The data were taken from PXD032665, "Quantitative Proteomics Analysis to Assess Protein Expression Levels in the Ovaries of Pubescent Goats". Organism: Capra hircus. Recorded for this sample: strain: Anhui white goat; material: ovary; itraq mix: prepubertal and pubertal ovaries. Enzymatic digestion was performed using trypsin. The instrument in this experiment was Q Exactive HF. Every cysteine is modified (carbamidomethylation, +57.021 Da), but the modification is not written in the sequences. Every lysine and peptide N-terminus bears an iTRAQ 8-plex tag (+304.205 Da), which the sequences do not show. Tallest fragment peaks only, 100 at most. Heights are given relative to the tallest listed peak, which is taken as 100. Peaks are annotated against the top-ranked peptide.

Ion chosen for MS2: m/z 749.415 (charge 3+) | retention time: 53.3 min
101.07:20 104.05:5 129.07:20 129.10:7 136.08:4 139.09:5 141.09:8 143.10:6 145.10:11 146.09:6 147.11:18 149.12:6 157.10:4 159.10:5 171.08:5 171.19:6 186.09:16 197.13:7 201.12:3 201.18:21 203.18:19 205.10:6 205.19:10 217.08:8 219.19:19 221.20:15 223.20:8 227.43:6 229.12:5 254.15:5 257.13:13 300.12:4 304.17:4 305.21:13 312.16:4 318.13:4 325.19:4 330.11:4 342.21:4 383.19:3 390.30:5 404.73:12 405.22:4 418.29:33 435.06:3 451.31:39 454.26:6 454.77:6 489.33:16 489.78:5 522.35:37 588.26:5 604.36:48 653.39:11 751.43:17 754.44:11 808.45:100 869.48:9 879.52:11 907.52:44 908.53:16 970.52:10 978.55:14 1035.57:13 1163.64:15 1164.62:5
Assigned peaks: {"y1 +K": 451.31, "y2 +A": 522.35, "y3 +M": 653.39, "y4 +T": 754.44, "y5 +D": 869.48, "y6 +T": 970.52, "b1 +L": 418.29, "b2 +A": 489.33, "b3 +D": 604.36, "b4 +F": 751.43, "b5 +G": 808.45, "b6 +V": 907.52, "b7 +A": 978.55, "b8 +G": 1035.57, "b9 +Q": 1163.64, "a1": 390.30, "a6": 879.52, "internal-AG": 129.07, "internal-GV-CO": 129.10, "internal-GV": 157.10, "internal-GQ": 186.09, "internal-TD": 217.08, "internal-AGQ": 257.13, "internal-TDT-H2O": 300.12, "internal-TDT": 318.13, "imm Q": 101.07, "imm M": 104.05, "whole tag": 305.21}
Candidates: {"LADFGVAGQLTDTMAK": "99%"}
Modifications: only the fixed ones
Matched intensity: 66%
Bonds covered: 15 of 15
Order not fixed by the main ion series: none